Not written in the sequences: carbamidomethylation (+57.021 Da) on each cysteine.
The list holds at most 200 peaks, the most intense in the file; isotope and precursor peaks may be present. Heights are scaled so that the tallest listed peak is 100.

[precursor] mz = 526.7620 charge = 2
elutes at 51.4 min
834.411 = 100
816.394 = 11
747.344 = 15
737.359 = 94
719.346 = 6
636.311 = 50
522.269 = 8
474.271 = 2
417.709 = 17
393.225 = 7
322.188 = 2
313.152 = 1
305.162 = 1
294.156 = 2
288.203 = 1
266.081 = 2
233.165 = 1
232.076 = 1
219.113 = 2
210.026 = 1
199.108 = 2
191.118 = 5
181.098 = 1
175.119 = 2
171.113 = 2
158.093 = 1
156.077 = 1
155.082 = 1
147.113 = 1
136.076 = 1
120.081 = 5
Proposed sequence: FAPTNEAFR
Match probability: 99%
Mods: none; Intensity explained: 93%; Protein: Transforming growth factor-beta-induced protein ig-h3 (TGFBI, Q15582); Protein positions: 540-548; Taxon: Homo sapiens; Measured neutral mass: 1051.509 Da; Specificity: one end was not made by the enzyme; Order not shown by the fragments: F1-A2
Fragment assignments: 834.41 (y7), 737.36 (y6), 636.31 (y5), 417.71 (y7(2+)), 816.39 (y7-18), 522.27 (y4), 393.23 (y3), 719.35 (y6-18), 191.12 (a2), 120.08 (immonium F), 171.11 (internal PT-28), 219.11 (b2), 175.12 (y1), 199.11 (internal PT), 322.19 (y2), 305.16 (y2-17), 313.15 (internal PTN), 181.10 (internal PT-18), 158.09 (y1-17)

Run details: Sample source (organism): Homo sapiens. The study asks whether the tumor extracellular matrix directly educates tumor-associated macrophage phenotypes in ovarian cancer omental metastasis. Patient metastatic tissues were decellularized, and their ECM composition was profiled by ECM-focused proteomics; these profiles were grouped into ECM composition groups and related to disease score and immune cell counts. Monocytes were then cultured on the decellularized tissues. Conditions of this sample: clinical group: ovarian cancer metastasis; extract: ECM enrichment, urea solubilization, trypsin digest. Proteolytic enzyme: trypsin. Run on Q Exactive.